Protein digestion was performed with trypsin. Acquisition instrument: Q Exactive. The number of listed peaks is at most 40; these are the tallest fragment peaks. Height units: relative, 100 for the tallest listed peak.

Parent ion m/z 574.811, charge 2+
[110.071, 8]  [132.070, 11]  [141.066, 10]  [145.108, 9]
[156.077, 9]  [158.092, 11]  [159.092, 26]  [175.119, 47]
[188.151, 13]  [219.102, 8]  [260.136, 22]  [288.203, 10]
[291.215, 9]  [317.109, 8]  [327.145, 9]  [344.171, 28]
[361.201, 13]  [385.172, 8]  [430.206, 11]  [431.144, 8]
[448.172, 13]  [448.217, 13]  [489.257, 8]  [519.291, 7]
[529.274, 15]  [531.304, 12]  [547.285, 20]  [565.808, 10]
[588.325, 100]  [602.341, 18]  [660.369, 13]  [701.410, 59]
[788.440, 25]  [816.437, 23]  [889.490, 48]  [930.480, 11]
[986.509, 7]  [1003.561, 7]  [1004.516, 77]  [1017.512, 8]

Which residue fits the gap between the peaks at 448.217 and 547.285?
A residue mass of 99.068, that of valine (V), matches the observed gap of 99.068.

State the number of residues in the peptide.
Number of residues: 8.

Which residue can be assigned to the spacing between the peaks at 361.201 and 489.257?
gap=128.056; residue=glutamine (Q); residue mass=128.059

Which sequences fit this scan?
[+144.1021]-DTSVLQWR
Reliability: 0.99

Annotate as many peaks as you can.
tag ion at 145.108, y1-NH3 at 158.092, immonium W at 159.092, y1 at 175.119, b1 at 260.136, y2-NH3 at 344.171, y2 at 361.201, b3-H2O at 430.206, b3 at 448.217, y3 at 489.257, a4 at 519.291, b4-H2O at 529.274, b4 at 547.285, parent-H2O++ at 565.808, y4 at 602.341, b5 at 660.369, y5 at 701.410, y7 at 889.490